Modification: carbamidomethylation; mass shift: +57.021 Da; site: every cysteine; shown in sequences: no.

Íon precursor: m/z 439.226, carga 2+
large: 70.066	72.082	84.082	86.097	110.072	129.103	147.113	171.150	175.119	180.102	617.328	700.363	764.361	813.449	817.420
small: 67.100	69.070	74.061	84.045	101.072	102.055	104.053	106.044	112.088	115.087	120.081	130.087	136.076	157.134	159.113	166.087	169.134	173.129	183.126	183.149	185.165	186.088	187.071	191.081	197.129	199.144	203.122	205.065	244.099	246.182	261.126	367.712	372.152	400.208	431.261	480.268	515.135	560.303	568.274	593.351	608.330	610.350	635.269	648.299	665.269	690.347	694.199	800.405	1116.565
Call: IM(+15.99)GEGQVK [very high, 99%]
Mods: oxidation on M2 | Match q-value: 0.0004 | Protein match: PspA-associated domain-containing protein (SRIMR7_30190, A0ABY3Z912) | Position in protein: 5-12
Peak labels:
86.097,immonium L/I
72.082,immonium V
617.328,y6
700.363,y7-CH4SO
129.103,y1-H2O
764.361,y7
84.082,immonium K-NH3
147.113,y1
431.261,y4
197.129,b2-CH4SO
130.087,y1-NH3
246.182,y2
84.045,immonium E-H2O
101.072,immonium Q
186.088,internal-GQ
261.126,b2
104.053,immonium M
372.152,internal-GEGQ
187.071,internal-GE
205.065,internal-M(+15.99)G
560.303,y5
102.055,immonium E
568.274,b6-CH4SO

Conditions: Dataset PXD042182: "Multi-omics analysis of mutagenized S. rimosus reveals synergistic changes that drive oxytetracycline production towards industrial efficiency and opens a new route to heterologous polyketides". The sample analysed here came from Streptomyces rimosus subsp. rimosus. Experimental condition: material: cells. Enzymatic digestion was performed using trypsin. Instrument of acquisition: Q Exactive HF. Where isotope peaks gave a fragment's charge, it was converted to its singly charged m/z.